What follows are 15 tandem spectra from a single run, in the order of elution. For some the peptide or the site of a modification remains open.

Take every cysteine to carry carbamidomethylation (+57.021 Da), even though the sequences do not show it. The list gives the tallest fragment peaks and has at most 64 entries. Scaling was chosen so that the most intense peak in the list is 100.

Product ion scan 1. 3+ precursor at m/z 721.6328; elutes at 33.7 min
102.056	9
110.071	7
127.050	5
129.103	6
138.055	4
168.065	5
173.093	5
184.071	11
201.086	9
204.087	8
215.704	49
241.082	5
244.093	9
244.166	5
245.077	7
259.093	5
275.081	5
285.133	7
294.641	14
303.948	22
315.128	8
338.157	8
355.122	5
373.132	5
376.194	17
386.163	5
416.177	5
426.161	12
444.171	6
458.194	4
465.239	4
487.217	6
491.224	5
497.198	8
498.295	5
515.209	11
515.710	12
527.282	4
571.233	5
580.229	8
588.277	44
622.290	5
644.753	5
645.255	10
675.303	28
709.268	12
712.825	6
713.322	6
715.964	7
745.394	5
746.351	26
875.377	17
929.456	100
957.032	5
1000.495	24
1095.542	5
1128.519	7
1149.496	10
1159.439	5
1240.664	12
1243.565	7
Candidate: HFKDEEEDEEEASPDGSGR
Certainty: almost certain, 99%
Modified residues: none
Mass error: +4.3 ppm
Fragment assignments:
y6: 588.277
y7: 675.303
y8: 746.351
y9: 875.377
y4: 376.194
y6 2+: 294.641
b11 2+: 709.268
b8 2+: 515.710
E immonium: 102.056
b9 2+: 580.229
y7 2+: 338.157
H immonium: 110.071
b2: 285.133
p-NH3 3+: 715.964
b10 2+: 644.753
b9: 1159.439
b9-H2O 2+: 571.233
y5: 491.224
b7 2+: 458.194

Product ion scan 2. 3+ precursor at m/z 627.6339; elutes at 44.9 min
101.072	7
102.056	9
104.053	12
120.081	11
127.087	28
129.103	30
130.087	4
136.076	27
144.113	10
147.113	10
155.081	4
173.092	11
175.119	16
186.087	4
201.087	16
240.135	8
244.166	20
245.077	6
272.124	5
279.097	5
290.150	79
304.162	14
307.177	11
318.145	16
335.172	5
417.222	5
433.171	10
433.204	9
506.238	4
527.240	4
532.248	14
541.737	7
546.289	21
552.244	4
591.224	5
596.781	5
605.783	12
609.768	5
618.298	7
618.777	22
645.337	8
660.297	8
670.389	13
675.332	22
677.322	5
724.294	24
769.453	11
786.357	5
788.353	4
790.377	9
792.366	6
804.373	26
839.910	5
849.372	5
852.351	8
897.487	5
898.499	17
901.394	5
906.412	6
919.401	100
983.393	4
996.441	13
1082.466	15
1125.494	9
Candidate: KIQGGSVVEMQGDEM[Oxidation]TR
Certainty: highly likely, 90%
Modified residues: oxidation on M15
Mass error: +1.6 ppm
Fragment assignments:
y6: 724.294
b9: 898.499
y1: 175.119
b7: 670.389
M immonium: 104.053
b8: 769.453
E immonium: 102.056
y6-CH4SO: 660.297
y7: 852.351
Q immonium: 101.072
y8: 983.393
y7-CH4SO: 788.353
y4: 552.244
Likely co-fragmented peptide: EAFNM[Oxidation]IDQNR, 2+, precursor 627.28. Ions: b2 201.087, y3 417.222, y4 532.248, y6 792.366, y7 906.412

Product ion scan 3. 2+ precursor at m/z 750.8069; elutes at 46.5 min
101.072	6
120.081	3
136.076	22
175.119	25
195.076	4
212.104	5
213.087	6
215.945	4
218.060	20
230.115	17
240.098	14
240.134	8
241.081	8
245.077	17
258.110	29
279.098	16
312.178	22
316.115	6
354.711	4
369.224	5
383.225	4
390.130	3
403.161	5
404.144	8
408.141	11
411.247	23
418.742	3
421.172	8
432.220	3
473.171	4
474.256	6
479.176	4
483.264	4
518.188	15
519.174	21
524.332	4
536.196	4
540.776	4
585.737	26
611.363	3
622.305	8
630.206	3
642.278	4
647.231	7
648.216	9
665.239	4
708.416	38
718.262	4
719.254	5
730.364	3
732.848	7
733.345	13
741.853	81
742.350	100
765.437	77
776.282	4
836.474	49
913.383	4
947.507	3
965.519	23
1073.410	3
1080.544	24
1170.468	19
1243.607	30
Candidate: GCLPCNCNSFGSK
Certainty: highly likely, 90%
Modified residues: only the fixed ones
Mass error: +2.5 ppm
Fragment assignments:
y10 2+: 585.737
b2: 218.060
y10: 1170.468
y8: 913.383
y11 2+: 642.278
F immonium: 120.081
y9: 1073.410
Likely co-fragmented peptide: QEYDEAGPSIVHR, 2+, precursor 750.86. Ions: y1 175.119, b2 258.110, y2 312.178, y3 411.247, b3 421.172, y4 524.332, b4 536.196, y5 611.363, b5 665.239, y6 708.416, y7 765.437, y8 836.474, y9 965.519, y10 1080.544, y11 1243.607

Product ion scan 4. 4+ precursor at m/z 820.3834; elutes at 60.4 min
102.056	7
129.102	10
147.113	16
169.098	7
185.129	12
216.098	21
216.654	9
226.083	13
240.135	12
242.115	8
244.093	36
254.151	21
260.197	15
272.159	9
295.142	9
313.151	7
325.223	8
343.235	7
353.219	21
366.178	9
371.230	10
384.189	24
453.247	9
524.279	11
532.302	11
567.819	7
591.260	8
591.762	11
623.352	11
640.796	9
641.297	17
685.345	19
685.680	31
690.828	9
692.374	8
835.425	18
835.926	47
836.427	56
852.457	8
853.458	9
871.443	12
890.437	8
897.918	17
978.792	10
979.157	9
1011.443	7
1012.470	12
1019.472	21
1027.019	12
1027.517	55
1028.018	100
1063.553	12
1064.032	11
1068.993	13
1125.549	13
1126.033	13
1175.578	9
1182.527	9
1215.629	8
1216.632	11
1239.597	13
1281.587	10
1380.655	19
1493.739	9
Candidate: NETGGGEGVEVLVNEPYEKDDGEKGQYTHK
Certainty: highly likely, 90%
Modified residues: none
Mass error: +1.0 ppm
Fragment assignments:
b2: 244.093
y17 2+: 1019.472
a2: 216.098
y15 2+: 897.918
y1: 147.113
b2-H2O: 226.083
y19 2+: 1125.549
y21 2+: 1239.597
y18 2+: 1068.993
y28 3+: 1012.470
y27 3+: 978.792
y1-H2O: 129.102
b11-H2O: 1011.443
E immonium: 102.056

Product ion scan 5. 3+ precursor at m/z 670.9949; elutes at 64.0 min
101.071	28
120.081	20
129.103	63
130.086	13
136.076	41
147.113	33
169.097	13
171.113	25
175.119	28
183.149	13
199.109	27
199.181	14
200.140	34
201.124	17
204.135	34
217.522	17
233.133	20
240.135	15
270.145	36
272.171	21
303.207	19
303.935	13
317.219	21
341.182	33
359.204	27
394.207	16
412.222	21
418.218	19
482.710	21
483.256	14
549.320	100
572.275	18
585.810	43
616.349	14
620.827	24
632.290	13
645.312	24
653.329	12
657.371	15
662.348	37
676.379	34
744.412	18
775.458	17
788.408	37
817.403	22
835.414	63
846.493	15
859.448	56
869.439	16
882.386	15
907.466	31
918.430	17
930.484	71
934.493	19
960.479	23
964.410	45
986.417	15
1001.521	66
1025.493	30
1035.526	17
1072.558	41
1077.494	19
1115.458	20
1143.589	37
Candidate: MLKAEM[Oxidation]EDLVSSKDDVGK
Certainty: about even, 60%
Alternative assignments: M[Oxidation]LKAEMEDLVSSKDDVGK, less likely, 25%
Fragment assignments for the leading candidate:
y1-H2O: 129.103
y8: 835.414
b8: 964.410
y2: 204.135
y1: 147.113
y8-H2O: 817.403
b8 2+: 482.710
y3: 303.207
y8 2+: 418.218
y9: 934.493
b9: 1077.494
b11 2+: 632.290
y1-NH3: 130.086
Likely co-fragmented peptide: TPAAAAAMNLASPR, 2+, precursor 671.35. Ions: y1 175.119, b2 199.109, b3 270.145, y2 272.171, b4 341.182, y3 359.204, b5 412.222, b6 483.256, y6 657.371, y7 788.408, y8 859.448, y9 930.484, y10 1001.521, y11 1072.558, y12 1143.589

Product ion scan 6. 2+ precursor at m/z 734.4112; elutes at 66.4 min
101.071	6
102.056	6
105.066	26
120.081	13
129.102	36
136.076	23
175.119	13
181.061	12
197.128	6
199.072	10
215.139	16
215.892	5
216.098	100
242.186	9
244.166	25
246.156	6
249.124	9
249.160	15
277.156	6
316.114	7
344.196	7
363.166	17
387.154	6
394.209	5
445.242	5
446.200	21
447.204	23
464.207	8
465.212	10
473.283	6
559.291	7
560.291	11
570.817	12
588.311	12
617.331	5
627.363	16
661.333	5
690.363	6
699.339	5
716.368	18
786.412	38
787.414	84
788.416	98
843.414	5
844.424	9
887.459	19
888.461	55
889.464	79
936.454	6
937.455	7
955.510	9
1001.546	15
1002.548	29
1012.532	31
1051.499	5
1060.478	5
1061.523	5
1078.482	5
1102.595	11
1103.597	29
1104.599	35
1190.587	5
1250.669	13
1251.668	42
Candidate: VDLKGPEVDISAPK
Certainty: highly likely, 90%
Modified residues: none
Mass error: +6.7 ppm
Fragment assignments:
y1-H2O: 129.102
y10: 1012.532
y2: 244.166
y12 2+: 627.363
y11 2+: 570.817
y9: 955.510
E immonium: 102.056
Likely co-fragmented peptide: ELEDRFASEANGYQDNIAR, 3+, precursor 733.34. Ions: y1 175.119, y2 246.156, y4 473.283, y5 588.311, y6 716.368, y8 936.454

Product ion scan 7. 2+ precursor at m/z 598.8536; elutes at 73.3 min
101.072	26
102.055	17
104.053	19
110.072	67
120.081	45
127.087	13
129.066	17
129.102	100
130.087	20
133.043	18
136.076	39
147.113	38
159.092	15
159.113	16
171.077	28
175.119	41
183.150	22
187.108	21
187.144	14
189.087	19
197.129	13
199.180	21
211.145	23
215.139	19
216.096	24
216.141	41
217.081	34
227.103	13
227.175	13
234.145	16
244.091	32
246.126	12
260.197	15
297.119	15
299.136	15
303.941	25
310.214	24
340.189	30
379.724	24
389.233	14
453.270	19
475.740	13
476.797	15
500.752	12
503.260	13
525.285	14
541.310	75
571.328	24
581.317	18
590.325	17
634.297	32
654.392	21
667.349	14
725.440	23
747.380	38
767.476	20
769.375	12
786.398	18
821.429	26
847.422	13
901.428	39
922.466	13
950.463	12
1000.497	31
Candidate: TNTLLGHLISK
Certainty: more likely than not, 80%
Alternative assignments: something else, less likely, 20%
Fragment assignments:
y1-H2O: 129.102
H immonium: 110.072
y1: 147.113
b2: 216.096
y6: 654.392
y1-NH3: 130.087
y7: 767.476
y2: 234.145
b3-H2O: 299.136
Likely co-fragmented peptide: TDDQFSVVDFNHNVR, 3+, precursor 598.28. Ions: y1 175.119, b2 217.081, y4 525.285, y6 786.398, y7 901.428, y8 1000.497

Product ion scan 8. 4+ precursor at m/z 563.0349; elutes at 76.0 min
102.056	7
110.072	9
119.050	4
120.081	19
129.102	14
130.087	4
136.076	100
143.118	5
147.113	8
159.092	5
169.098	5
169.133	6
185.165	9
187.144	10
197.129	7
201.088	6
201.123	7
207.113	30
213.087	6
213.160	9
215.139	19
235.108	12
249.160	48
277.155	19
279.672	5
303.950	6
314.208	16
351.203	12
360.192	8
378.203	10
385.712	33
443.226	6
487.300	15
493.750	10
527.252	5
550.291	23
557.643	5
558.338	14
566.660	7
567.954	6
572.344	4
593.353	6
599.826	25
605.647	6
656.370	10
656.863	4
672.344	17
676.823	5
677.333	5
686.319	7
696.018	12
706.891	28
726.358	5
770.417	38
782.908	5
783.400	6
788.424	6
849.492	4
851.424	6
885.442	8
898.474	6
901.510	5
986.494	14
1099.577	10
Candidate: YAAELHLVHWNTKYGDFGK
Certainty: almost certain, 99%
Modified residues: none
Mass error: +1.8 ppm
Fragment assignments:
Y immonium: 136.076
a2: 207.113
F immonium: 120.081
y17 3+: 672.344
y1-H2O: 129.102
y3: 351.203
y18 3+: 696.018
b2: 235.108
H immonium: 110.072
y1: 147.113
y6: 686.319
E immonium: 102.056
y14 2+: 851.424
y14 3+: 567.954
y15 3+: 605.647
W immonium: 159.092
y13 2+: 782.908
y12 2+: 726.358
y11 2+: 676.823
y1-NH3: 130.087
Likely co-fragmented peptide: LYTLVLTDPDAPSRK, 3+, precursor 563.65. Ions: b2 277.155, b3 378.203, y4 487.300, y5 558.338, y7 770.417, y8 885.442, y9 986.494, y10 1099.577

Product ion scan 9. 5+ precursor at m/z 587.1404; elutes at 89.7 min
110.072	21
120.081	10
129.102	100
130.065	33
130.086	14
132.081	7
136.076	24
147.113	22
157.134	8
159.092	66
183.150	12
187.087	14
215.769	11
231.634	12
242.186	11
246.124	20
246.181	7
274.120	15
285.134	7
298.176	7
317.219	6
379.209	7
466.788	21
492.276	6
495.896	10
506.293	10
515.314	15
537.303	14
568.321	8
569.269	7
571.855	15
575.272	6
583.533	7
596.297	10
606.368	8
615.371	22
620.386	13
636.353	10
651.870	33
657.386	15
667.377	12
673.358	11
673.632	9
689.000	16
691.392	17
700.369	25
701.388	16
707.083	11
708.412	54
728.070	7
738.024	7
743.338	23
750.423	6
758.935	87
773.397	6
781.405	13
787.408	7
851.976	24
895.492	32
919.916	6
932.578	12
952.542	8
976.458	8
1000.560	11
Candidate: LKLQHIQAPLSWTLVRPHIYGYAVK
Certainty: almost certain, 99%
Modified residues: none
Mass error: +0.3 ppm
Fragment assignments:
y1-H2O: 129.102
b13 2+: 758.935
W immonium: 159.092
b12 2+: 708.412
y11 2+: 651.870
y15 2+: 895.492
y6: 700.369
Y immonium: 136.076
y14 2+: 851.976
y1: 147.113
b11 2+: 615.371
b8 2+: 466.788
H immonium: 110.072
SW-CO internal: 246.124
SW internal: 274.120
b9 2+: 515.314
b10 2+: 571.855
y1-NH3: 130.086
y5: 537.303
b5: 620.386
y17 3+: 667.377
b2: 242.186
y17 2+: 1000.560
b18 3+: 707.083
b13 3+: 506.293
y14 3+: 568.321
b11-H2O 2+: 606.368
p-H2O 5+: 583.533
y2: 246.181
LQH internal: 379.209
PLS internal: 298.176
b13-NH3 2+: 750.423
y3: 317.219

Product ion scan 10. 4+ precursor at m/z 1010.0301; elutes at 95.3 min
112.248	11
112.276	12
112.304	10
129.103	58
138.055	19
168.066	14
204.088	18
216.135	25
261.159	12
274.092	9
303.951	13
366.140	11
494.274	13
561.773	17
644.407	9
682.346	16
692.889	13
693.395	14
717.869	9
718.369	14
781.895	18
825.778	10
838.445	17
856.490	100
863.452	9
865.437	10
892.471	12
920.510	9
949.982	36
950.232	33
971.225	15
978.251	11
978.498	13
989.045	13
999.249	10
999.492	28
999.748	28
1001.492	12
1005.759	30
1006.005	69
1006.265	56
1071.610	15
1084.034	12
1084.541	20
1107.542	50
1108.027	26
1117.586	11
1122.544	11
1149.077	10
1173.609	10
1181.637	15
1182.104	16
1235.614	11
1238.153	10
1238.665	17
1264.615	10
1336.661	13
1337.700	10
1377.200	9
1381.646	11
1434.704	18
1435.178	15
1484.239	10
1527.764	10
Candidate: KLHDEEIQELQAQIQEQHVQIDVDVSKPDLTAALR
Certainty: highly likely, 90%
Modified residues: none
Mass error: +1.2 ppm
Fragment assignments:
y8: 856.490
p-NH3 4+ iso1: 1006.005
p-NH3 4+ iso2: 1006.265
p-NH3 4+: 1005.759
b13 2+: 781.895
b12: 1434.704
b9 2+: 561.773
y22 2+ iso1: 1238.665
b14 2+: 838.445
b11 2+: 682.346
y21 2+: 1181.637
y10: 1071.610
y13 2+ iso1: 693.395
b12 2+ iso1: 718.369
b4: 494.274
y13 2+: 692.889
y18 2+: 989.045
y20 2+: 1117.586
b9: 1122.544
b10: 1235.614
b7: 865.437
y24 2+: 1337.700
y22 2+: 1238.153
y22 3+: 825.778
b19 2+: 1149.077
b12 2+: 717.869
y6: 644.407
y17 2+: 920.510

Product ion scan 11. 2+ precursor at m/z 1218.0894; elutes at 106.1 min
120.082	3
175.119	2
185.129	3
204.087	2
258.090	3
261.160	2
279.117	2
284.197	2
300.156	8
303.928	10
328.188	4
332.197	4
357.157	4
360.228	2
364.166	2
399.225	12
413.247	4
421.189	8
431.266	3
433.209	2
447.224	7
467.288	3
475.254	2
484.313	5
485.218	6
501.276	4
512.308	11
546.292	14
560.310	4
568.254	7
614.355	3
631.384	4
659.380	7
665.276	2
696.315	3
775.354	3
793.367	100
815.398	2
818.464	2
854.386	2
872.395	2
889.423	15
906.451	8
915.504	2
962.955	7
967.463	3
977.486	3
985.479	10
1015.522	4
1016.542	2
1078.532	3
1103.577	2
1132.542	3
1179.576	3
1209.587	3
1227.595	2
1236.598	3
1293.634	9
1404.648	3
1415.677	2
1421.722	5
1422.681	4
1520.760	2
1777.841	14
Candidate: MFIGGLSWQTSPDSLRDYFSK
Certainty: highly likely, 90%
Modified residues: none
Mass error: +0.6 ppm
Fragment assignments:
y17-NH3 2+: 985.479
y8: 1015.522
F immonium: 120.082
p-NH3 2+: 1209.587
b2: 279.117
y10: 1227.595
y12: 1415.677
y6: 815.398

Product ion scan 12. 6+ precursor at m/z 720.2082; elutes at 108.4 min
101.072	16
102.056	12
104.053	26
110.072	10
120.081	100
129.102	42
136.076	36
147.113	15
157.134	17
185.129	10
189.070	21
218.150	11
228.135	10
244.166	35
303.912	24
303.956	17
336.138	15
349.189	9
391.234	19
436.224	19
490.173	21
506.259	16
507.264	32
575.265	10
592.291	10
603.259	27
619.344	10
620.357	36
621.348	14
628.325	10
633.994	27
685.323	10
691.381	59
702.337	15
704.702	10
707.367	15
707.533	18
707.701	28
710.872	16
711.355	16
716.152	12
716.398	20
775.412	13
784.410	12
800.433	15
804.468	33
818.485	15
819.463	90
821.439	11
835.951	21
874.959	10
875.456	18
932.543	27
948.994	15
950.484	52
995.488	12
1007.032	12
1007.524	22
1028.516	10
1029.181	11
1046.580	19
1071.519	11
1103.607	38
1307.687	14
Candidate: AITKYGVKPHDIFEANDLFENTNHTQVQSTLLALASMAK
Certainty: highly likely, 90%
Modified residues: none
Mass error: +2.5 ppm
Fragment assignments:
F immonium: 120.081
y7: 691.381
b17 2+: 950.484
y1-H2O: 129.102
Y immonium: 136.076
y8: 804.468
y5: 507.264
b17 3+: 633.994
M immonium: 104.053
b15 2+: 835.951
b7-NH3: 716.398
y4: 436.224
a2: 157.134
Q immonium: 101.072
y1: 147.113
y18-NH3 2+: 948.994
b14 2+: 800.433
b26 3+: 995.488
E immonium: 102.056
b18 2+: 1007.032
y2: 218.150
H immonium: 110.072
QV internal: 228.135
b27 3+: 1028.516
b2: 185.129
y3: 349.189
Likely co-fragmented peptide: MGFGNLVTLDFPK, 2+, precursor 719.87. Ions: b2 189.070, y2 244.166, b3 336.138, y3 391.234, y4 506.259, y5 619.344, y7 819.463, y8 932.543, y10 1103.607

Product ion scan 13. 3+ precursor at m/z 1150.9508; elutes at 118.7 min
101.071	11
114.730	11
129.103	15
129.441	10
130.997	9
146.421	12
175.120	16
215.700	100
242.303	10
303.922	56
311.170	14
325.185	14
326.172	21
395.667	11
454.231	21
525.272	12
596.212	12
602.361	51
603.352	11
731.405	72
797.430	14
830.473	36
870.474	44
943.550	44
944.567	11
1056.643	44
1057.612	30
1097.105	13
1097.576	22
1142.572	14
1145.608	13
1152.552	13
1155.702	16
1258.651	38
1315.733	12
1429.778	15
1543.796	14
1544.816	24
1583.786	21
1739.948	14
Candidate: KPVNVQMLFSNPLDQPVNNCVLLVEGSGLLR
Certainty: highly likely, 90%
Modified residues: only the fixed ones
Mass error: +4.1 ppm
Fragment assignments:
y7: 731.405
y6: 602.361
y10: 1056.643
y9: 943.550
y16 2+: 870.474
b11: 1258.651
y8: 830.473
PLD internal: 326.172
PLDQ internal: 454.231
y1: 175.120
y11: 1155.702
y13: 1429.778
PVN internal: 311.170
y14: 1543.796
y16: 1739.948
b6-NH3 2+: 325.185
b7: 797.430
y21-NH3 2+: 1145.608
y20 2+: 1097.105
y12: 1315.733
Q immonium: 101.071

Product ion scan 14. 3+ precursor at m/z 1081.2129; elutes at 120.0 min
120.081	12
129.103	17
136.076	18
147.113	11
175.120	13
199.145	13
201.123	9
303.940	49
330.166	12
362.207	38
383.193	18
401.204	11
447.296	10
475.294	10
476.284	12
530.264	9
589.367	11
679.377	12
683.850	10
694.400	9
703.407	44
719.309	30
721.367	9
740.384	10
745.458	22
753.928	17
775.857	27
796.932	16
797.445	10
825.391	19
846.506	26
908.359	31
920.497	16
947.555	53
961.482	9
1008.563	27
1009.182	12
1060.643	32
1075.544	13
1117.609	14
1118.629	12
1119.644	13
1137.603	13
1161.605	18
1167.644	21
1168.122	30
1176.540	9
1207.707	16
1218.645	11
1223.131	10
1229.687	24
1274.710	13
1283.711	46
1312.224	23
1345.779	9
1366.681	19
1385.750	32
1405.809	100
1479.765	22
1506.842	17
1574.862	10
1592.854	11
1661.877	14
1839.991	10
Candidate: TDMESSKEPGLFDLVIINDDLDKAYATLK
Certainty: highly likely, 90%
Modified residues: none
Mass error: +1.8 ppm
Fragment assignments:
b8: 908.359
b13 2+: 719.309
b14 2+: 775.857
y13: 1479.765
y21 2+: 1167.644
y12: 1366.681
b15 2+: 825.391
Y immonium: 136.076
y1-H2O: 129.103
y14 2+: 796.932
p-NH3 3+: 1075.544
y10: 1137.603
y27 3+: 1009.182
F immonium: 120.081
y14: 1592.854
y1: 147.113
y13 2+: 740.384
y12 2+: 683.850
y22-H2O 2+: 1223.131
y14-H2O: 1574.862
PGLFD internal: 530.264

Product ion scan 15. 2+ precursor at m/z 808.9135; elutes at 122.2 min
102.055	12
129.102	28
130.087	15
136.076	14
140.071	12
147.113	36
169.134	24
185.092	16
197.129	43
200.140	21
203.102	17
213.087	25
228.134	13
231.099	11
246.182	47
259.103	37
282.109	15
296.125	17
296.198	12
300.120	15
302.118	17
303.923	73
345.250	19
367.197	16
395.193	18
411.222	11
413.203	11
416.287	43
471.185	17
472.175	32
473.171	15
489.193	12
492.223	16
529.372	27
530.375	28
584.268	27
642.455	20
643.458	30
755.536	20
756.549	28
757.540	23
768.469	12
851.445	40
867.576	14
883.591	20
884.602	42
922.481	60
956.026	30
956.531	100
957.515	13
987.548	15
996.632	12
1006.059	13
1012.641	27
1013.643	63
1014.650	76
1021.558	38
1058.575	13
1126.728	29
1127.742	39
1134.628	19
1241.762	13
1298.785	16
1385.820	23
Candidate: MSTYLVAFIVGEMR
Certainty: highly likely, 90%
Modified residues: none
Mass error: +1.4 ppm
Fragment assignments:
y8: 922.481
y7: 851.445
y9: 1021.558
y10: 1134.628
b3-H2O: 302.118
y4: 492.223
Y immonium: 136.076
E immonium: 102.055

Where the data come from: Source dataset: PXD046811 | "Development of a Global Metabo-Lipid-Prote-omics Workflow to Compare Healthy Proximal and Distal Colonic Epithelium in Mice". The specimen is from Mus musculus. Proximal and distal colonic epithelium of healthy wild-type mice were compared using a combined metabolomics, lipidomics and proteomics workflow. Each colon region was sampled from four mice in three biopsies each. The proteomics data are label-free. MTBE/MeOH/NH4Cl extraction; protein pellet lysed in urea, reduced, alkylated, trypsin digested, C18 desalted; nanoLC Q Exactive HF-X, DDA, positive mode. Sample conditions: genotype: wild type; health: healthy. The protein sample was treated with trypsin for digestion. The spectra come from Q Exactive HF-X, and fragmentation was by HCD.